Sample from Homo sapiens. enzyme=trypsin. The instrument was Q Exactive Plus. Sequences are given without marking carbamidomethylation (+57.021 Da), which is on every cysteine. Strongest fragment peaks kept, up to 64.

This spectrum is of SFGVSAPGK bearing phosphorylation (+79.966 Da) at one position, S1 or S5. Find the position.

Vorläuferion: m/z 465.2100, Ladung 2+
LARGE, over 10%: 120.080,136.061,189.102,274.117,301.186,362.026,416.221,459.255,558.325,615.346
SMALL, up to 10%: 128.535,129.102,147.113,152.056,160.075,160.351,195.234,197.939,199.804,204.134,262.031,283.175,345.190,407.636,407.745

The peptide is S[+79.9663]FGVSAPGK; the site is S1. Looking at y5 at 459.255, y6 at 558.325 and y7 at 615.346, the match is with S1, not with S5.

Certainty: almost certain, 99%
Ions assigned:
- 147.113: y1
- 204.134: y2
- 301.186: y3
- 459.255: y5
- 558.325: y6
- 615.346: y7
- 129.102: y1-H2O
- 283.175: y3-H2O
- 274.117: b3-H3PO4
- 416.221: prec-H3PO4 2+
- 120.080: imm. F